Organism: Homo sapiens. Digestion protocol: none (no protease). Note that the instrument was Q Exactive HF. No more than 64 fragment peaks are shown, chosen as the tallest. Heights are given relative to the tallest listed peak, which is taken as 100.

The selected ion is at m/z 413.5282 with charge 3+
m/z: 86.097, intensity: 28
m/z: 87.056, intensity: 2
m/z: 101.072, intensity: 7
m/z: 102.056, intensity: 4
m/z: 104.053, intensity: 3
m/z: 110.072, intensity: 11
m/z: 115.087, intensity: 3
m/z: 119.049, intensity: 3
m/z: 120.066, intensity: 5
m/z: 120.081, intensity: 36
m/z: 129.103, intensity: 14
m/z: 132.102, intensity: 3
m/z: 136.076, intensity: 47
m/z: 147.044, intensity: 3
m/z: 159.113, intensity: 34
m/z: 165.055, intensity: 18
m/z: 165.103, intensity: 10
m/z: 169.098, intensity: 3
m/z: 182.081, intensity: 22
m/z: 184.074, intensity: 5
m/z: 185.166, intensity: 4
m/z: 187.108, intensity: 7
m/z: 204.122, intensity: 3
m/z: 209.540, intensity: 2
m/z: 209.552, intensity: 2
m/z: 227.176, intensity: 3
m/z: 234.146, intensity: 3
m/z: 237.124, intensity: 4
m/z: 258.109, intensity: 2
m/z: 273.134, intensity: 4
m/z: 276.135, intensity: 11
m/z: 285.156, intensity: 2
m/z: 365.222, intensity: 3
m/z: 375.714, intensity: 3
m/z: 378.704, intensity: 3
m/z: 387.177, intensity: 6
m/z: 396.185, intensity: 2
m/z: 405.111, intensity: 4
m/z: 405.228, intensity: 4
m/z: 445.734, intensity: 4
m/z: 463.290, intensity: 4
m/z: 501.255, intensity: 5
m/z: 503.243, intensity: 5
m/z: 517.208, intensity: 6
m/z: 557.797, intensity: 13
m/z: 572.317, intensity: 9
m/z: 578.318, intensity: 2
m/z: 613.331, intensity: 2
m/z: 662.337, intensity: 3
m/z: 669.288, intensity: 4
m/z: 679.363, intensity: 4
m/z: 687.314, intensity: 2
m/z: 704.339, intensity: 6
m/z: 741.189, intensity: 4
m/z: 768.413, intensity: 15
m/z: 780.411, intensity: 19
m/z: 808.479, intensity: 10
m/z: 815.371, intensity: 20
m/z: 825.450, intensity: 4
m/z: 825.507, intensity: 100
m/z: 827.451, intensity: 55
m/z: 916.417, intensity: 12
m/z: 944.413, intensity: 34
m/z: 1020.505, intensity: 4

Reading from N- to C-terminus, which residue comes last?
Residue: tyrosine (Y).

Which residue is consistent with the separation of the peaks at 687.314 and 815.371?
The separation is 128.057, consistent with glutamine (Q) at residue mass 128.059.

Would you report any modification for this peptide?
No.

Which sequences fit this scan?
FQHHHQELY, probability 0.99

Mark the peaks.
136.076 imm. Y, 120.081 imm. F, 944.413 b7, 86.097 imm. L/I, 182.081 y1, 815.371 b6, 916.417 a7, 110.072 imm. H, 276.135 b2, 101.072 imm. Q, 102.056 imm. E, 687.314 b5

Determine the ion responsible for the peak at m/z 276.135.
The annotation at m/z 276.135 is b2, which stands for the first 2 residues (FQ), charge 1+.

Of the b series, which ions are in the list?
b2, b5, b6 and b7.

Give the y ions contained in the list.
y1.

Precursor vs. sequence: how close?
Calculation gives m/z 413.5282, hence an error of -0.1 ppm.